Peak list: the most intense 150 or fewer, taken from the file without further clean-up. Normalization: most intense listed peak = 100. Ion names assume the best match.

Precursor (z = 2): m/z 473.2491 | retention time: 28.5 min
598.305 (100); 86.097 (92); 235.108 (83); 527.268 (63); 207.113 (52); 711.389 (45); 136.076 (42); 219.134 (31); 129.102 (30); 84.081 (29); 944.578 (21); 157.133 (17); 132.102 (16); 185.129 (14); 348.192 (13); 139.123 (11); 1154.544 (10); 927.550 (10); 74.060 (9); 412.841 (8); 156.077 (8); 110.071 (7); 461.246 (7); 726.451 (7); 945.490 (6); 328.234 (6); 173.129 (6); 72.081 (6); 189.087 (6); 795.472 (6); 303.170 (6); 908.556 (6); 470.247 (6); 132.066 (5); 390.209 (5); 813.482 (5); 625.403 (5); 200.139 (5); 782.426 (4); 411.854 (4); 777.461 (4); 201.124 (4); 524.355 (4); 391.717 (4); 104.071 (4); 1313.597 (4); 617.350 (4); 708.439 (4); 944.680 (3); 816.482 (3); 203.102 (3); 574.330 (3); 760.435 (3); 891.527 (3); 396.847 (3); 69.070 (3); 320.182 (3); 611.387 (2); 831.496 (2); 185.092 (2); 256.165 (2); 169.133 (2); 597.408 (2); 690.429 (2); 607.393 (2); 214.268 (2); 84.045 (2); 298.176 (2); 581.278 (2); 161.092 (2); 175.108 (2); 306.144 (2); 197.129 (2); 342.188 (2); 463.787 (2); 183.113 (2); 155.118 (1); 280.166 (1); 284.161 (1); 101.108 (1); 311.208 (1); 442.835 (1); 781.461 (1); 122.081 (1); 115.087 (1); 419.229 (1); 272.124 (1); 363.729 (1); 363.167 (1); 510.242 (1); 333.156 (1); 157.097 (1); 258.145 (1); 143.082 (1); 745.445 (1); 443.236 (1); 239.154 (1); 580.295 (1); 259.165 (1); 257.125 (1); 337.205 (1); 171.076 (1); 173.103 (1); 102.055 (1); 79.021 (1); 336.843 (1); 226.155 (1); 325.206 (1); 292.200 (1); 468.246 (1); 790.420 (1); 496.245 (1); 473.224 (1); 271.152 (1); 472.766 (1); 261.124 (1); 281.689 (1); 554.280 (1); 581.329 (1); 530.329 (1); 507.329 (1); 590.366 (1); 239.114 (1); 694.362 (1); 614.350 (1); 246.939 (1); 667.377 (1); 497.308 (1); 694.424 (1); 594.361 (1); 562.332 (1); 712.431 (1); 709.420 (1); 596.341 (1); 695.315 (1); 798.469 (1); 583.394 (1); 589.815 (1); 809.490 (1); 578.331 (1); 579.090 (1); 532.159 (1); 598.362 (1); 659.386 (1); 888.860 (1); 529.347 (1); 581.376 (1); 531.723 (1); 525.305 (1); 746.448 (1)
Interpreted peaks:
- 74.060: immonium T
- 86.097: immonium L/I
- 110.071: immonium H
- 136.076: immonium Y
- 156.077: y1
- 157.133: int(AI-CO)
- 185.129: int(AI)
- 207.113: a2
- 235.108: b2
- 239.114: y2-H2O
- 256.165: int(AIA)
- 257.125: y2
- 271.152: int(GGR)
- 342.188: int(AGGR)
- 348.192: b3
- 391.717: y8++
- 419.229: b4
- 470.247: y4
- 510.242: y5-NH3
- 527.268: y5
- 580.295: y6-H2O
- 581.278: y6-NH3
- 598.305: y6
- 694.362: y7-NH3
- 711.389: y7
- 782.426: y8
- 790.420: b8
- 945.490: precursor
Peptide: YAIAGGRTH, probability 0.99
Formula: C41H64N14O12; Error: +0.9 ppm; Explained intensity: 60%; Cleavages seen: 7 of 8; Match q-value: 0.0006; From protein: Tyrosine-protein kinase SYK (SYK, P43405); Protein positions: 74-82; Taxon: Homo sapiens; Precursor neutral mass: 944.484 Da; Residues whose order the peaks leave open: G6-R7

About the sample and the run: Species listed for the study: Homo sapiens and Human immunodeficiency virus 1. Digestion: none; peptides measured without protease treatment. The peptides were measured on Q Exactive HF.